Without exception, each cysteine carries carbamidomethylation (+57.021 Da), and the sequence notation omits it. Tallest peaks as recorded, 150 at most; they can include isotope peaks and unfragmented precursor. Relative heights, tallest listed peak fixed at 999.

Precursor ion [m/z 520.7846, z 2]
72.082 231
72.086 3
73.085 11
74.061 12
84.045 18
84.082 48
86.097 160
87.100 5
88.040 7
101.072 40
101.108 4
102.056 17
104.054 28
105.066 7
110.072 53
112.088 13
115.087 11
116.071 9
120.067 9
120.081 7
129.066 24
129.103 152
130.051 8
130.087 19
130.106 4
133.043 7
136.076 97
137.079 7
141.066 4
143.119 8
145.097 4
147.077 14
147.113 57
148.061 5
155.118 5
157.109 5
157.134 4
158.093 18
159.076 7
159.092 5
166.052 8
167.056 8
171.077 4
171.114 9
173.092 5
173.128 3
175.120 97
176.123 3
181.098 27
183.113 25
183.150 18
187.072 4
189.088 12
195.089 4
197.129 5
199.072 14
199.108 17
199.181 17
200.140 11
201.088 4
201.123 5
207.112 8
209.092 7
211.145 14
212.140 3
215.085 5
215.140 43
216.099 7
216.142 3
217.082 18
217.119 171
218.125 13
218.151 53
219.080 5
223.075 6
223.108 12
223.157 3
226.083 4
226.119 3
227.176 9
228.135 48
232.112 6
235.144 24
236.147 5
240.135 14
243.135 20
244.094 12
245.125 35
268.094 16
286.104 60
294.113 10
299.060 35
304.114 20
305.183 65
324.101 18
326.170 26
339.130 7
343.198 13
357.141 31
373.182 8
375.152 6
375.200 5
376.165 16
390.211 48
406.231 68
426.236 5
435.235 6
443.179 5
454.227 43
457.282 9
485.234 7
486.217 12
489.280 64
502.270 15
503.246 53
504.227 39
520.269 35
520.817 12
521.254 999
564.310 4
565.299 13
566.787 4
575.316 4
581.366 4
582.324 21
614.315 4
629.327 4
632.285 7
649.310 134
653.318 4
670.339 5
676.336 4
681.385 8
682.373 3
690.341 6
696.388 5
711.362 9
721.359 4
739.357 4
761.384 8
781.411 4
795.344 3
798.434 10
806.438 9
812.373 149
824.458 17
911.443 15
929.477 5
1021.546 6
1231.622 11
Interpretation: unidentified

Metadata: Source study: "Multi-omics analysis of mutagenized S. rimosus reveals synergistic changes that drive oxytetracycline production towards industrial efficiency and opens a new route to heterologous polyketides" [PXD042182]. Sample species: Streptomyces rimosus subsp. rimosus. Recorded for this sample: material: cells. Digestion enzyme: trypsin. The data come from Q Exactive HF. These are deconvoluted peaks, so an ion of higher charge, the precursor included, can appear at its 1+ m/z.